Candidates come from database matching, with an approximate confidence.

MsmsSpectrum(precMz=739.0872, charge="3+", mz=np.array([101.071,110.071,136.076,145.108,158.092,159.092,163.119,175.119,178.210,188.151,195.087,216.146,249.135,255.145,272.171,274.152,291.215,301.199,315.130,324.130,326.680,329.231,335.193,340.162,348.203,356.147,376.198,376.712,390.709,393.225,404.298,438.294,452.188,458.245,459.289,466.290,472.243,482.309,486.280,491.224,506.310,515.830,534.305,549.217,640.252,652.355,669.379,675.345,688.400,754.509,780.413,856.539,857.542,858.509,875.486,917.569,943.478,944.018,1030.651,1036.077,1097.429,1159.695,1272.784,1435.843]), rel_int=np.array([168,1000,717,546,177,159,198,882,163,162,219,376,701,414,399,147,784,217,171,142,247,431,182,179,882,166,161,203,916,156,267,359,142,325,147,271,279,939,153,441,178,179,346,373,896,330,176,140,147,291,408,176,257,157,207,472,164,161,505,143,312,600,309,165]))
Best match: [iTRAQ4plex]-ALHGEQYLELYK[iTRAQ4plex]PLPR (confidence 99%)
Molecular formula: C98[13C]6H163N25[15N]2O26
Precursor mass error: -0.3 ppm
Share of listed intensity explained: 59%
Bonds covered: 13 of 15
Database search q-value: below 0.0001
Protein: Peroxisomal multifunctional enzyme type 2 (Hsd17b4, P51660)
Species: Mus musculus
Observed mass: 2214.240 Da
Peak labels:
* 101.071 = imm. Q
* 110.071 = imm. H
* 136.076 = imm. Y
* 145.108 = whole tag
* 158.092 = y_1-NH3
* 175.119 = y_1
* 188.151 = a_1
* 195.087 = internal-HG
* 216.146 = b_1
* 255.145 = y_2-NH3
* 272.171 = y_2
* 315.130 = internal-GEQ
* 324.130 = internal-HGE
* 326.680 = b_5(2+)
* 329.231 = b_2
* 390.709 = b_6(2+)
* 438.294 = a_3
* 452.188 = internal-HGEQ
* 459.289 = y_6(2+)
* 466.290 = b_3
* 472.243 = b_7(2+)
* 482.309 = y_4
* 515.830 = y_7(2+)
* 652.355 = b_5
* 754.509 = y_5
* 780.413 = b_6
* 875.486 = y_13(2+)
* 917.569 = y_6
* 943.478 = b_7
* 944.018 = y_14(2+)
* 1030.651 = y_7
* 1159.695 = y_8
* 1272.784 = y_9
* 1435.843 = y_10

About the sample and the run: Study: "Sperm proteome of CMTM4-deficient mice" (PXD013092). The material is from Mus musculus. Sample conditions: material: sperm; itraq mix: Cmtm4 knockout and wild type. Digestion of the proteins employed trypsin. Instrument = Q Exactive.